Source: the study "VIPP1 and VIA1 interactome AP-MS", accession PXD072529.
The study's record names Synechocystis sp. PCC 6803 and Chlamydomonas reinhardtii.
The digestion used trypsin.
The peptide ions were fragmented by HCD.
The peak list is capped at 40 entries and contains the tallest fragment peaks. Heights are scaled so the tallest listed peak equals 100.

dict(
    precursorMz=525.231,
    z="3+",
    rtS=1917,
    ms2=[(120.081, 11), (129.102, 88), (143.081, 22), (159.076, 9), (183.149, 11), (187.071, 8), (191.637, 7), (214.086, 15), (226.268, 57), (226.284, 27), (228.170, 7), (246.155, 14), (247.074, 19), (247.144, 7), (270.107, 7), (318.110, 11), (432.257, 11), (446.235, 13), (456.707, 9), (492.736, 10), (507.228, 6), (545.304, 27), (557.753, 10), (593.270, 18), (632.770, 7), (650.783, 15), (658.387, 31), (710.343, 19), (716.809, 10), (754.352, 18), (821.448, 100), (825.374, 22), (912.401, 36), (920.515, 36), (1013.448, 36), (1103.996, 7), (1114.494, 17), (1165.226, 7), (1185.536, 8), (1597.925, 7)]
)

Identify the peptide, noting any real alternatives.
AAMDATTSDYDREK
Match probability: 99%

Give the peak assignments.
129.10: y1-H2O | 1013.45: y8 | 912.40: y7 | 825.37: y6 | 143.08: b2 | 710.34: y5 | 593.27: y10²⁺ | 1114.49: y9 | 650.78: y11²⁺ | 318.11: int(AMD) | 432.26: y3 | 557.75: y9²⁺ | 456.71: y7²⁺ | 1185.54: y10 | 507.23: y8²⁺